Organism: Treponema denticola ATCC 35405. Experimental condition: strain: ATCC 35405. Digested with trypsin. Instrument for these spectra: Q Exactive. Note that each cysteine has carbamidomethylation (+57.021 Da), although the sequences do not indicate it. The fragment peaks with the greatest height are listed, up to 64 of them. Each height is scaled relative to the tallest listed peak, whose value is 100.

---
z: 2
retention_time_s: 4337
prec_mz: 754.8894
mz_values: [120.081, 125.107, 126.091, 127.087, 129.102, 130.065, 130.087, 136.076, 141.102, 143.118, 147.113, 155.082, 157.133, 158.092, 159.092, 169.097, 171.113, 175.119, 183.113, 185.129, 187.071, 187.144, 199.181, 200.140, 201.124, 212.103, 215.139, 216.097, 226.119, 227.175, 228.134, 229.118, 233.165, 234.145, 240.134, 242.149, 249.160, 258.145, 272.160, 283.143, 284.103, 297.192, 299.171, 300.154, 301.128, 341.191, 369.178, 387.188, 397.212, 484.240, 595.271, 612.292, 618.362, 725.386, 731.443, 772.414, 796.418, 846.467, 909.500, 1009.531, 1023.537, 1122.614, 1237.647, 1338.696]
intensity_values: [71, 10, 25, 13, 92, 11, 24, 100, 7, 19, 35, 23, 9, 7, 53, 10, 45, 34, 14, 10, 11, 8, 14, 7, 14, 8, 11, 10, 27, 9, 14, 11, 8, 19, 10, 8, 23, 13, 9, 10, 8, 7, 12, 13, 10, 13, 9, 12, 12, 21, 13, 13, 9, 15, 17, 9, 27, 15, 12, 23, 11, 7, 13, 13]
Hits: {"LGEWNLAIQSYSK": "99%"}
Mods: none
Elemental formula: C69H105N17O21
Share of listed intensity explained: 46%
Cleavages seen: 11 of 12
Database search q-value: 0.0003
Protein: Uncharacterized protein (TDE_2150, Q73KR7)
Position in protein: 173-185
Neutral mass: 1507.764 Da
Residues the ladder does not order: L1-G2
Annotation: 129.102 y1-H2O+, 130.087 y1-NH3+, 136.076 imm(Y), 143.118 a2+, 147.113 y1+, 159.092 imm(W), 171.113 b2+, 234.145 y2+, 272.160 a3+, 299.171 int. NLA, 300.154 b3+, 397.212 y3+, 484.240 y4+, 595.271 y5-NH3+, 612.292 y5+, 725.386 y6+, 796.418 y7+, 909.500 y8+, 1023.537 y9+